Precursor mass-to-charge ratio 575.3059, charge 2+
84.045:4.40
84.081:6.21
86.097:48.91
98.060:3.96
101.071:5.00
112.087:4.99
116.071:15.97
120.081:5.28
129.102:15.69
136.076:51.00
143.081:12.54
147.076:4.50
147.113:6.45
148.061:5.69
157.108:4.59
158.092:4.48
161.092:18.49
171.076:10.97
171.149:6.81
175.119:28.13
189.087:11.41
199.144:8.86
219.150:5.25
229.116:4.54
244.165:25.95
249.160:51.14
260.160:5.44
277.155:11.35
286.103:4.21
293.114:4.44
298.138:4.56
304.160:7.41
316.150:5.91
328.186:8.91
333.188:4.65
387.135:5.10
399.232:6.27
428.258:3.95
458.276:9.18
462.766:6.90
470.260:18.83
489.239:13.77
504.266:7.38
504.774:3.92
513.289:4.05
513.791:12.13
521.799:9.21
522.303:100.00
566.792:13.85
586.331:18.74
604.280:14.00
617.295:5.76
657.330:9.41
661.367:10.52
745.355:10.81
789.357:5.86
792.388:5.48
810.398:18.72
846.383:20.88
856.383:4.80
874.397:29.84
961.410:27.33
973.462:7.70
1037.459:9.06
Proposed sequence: RIIYN[+0.9840]ENAR 0.40
Precursor neutral mass: 1148.597 Da
Ion assignments:
175.12: y1
489.24: y4
604.28: y5
661.37: b5
157.11: y1-H2O
158.09: y1-NH3
566.79: p-NH3^2+
84.05: imm(E-H2O)
86.10: imm(L/I)
112.09: imm(R-NH3)
136.08: imm(Y)

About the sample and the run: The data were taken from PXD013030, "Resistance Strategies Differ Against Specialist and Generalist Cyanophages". The protease here was trypsin. Instrument: Q Exactive, HCD.